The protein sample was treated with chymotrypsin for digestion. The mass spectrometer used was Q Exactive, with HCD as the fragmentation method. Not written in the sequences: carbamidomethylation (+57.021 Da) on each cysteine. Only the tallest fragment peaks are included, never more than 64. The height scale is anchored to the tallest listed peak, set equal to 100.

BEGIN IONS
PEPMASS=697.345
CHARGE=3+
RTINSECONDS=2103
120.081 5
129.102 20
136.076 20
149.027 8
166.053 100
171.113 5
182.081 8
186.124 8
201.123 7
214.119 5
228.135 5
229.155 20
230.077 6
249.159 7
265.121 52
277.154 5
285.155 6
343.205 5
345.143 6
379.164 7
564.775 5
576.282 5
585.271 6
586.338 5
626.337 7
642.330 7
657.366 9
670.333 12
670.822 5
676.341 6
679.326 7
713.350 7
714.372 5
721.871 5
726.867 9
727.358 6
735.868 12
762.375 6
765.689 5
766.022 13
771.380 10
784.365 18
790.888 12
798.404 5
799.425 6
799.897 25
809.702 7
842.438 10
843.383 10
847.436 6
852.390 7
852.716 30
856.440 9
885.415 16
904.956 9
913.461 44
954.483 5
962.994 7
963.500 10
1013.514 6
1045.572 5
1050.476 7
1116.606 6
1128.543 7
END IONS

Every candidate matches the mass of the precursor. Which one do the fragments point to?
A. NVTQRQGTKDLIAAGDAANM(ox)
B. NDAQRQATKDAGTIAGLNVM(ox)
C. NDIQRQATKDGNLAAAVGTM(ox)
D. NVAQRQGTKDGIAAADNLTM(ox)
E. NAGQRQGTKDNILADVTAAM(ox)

Choice B (NDAQRQATKDAGTIAGLNVM(ox)).

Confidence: 99%
Interpreted peaks: 166.053 [y1], 171.113 [int. GL], 186.124 [int. NV-CO], 201.123 [y2-CH4SO], 214.119 [int. NV], 228.135 [int. LN], 230.077 [b2], 265.121 [y2], 285.155 [int. GLN], 345.143 [int. DAGT], 379.164 [y3], 564.775 [b10²⁺], 585.271 [b5], 679.326 [b13²⁺], 726.867 [b14-H2O²⁺], 727.358 [b14-NH3²⁺], 735.868 [b14²⁺], 762.375 [b15-H2O²⁺], 771.380 [b15²⁺], 784.365 [b7], 790.888 [b16-H2O²⁺], 799.897 [b16²⁺], 847.436 [b17-H2O²⁺], 856.440 [b17²⁺], 885.415 [b8], 904.956 [b18-NH3²⁺], 913.461 [b18²⁺], 954.483 [b19-NH3²⁺], 962.994 [b19²⁺], 963.500 [b19²⁺ iso1], 1013.514 [b9], 1128.543 [b10]